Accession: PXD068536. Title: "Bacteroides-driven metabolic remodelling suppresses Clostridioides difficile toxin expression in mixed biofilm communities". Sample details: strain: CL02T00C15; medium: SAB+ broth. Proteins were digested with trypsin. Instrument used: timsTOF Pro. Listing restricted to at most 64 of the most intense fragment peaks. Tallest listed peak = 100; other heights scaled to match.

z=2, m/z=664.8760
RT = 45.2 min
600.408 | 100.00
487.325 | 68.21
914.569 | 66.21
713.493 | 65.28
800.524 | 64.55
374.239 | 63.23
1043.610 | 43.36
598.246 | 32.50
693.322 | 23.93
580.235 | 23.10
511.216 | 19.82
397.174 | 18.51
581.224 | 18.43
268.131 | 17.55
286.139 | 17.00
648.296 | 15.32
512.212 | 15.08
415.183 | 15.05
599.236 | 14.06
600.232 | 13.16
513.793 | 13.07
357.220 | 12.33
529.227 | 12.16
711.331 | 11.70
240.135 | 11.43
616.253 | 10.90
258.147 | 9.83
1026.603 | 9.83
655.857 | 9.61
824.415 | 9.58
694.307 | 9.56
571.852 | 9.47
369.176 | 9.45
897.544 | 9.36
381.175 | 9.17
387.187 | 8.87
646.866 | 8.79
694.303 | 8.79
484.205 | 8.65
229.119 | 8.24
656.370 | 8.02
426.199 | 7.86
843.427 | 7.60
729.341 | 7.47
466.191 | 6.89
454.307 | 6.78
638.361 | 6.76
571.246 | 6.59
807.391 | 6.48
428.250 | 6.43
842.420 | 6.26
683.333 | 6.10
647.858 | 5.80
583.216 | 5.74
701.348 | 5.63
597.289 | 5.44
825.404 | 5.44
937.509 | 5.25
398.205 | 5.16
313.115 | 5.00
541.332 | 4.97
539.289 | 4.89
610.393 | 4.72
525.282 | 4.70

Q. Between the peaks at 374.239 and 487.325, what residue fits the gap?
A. The gap comes to 113.086. The residue that fits is leucine or isoleucine (L/I), residue mass 113.084.

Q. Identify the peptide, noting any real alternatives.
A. {"EGVENSILINIK": "99%"}

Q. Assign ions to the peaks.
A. 374.239 [y3] | 487.325 [y4] | 600.408 [y5] | 713.493 [y6] | 800.524 [y7] | 914.569 [y8] | 1043.610 [y9] | 286.139 [b3] | 415.183 [b4] | 529.227 [b5] | 616.253 [b6] | 729.341 [b7] | 842.420 [b8] | 897.544 [y8-NH3] | 513.793 [y9-NH3^2] | 268.131 [b3-H2O] | 397.174 [b4-H2O] | 511.216 [b5-H2O] | 598.246 [b6-H2O] | 599.236 [b6-NH3] | 711.331 [b7-H2O] | 824.415 [b8-H2O] | 825.404 [b8-NH3] | 937.509 [b9-H2O] | 258.147 [a3] | 387.187 [a4] | 701.348 [a7] | 229.119 [VE internal] | 428.250 [NSIL internal]

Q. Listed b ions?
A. b3, b4, b5, b6, b7 and b8.